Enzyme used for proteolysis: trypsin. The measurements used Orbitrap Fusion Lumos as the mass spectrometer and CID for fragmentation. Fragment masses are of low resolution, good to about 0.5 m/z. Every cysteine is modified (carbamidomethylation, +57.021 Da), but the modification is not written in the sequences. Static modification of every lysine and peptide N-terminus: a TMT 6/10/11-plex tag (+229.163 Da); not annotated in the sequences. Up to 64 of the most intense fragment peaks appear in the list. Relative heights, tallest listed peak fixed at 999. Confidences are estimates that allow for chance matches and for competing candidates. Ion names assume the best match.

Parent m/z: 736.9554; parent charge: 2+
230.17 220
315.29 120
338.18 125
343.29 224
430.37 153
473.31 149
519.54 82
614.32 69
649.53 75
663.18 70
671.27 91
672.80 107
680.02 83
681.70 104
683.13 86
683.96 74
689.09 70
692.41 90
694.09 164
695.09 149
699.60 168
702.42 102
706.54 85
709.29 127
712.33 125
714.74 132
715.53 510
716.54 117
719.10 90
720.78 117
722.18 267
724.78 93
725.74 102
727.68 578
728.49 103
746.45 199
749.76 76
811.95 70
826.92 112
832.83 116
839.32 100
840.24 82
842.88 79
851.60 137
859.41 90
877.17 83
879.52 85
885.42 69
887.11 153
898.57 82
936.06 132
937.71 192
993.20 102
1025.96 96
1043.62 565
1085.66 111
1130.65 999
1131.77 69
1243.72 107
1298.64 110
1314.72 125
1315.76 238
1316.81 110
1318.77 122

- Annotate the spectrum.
  649.53: y5, 746.45: y6 +P, 1043.62: y9 +PSI, 1130.65: y10 +S, 343.29: b1 +I, 614.32: b4 +SPS, 937.71: b7 +IPI, 315.29: a1, 430.37: b2 or y7^2+, 1131.77: y10 M+1

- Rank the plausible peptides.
  ISPSIPITFLR
Assignment confidence: 99%

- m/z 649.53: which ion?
  For m/z 649.53, the assignment is y5: the last 5 residues (ITFLR), charge 1+.

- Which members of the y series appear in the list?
  y5, y6, y9 and y10.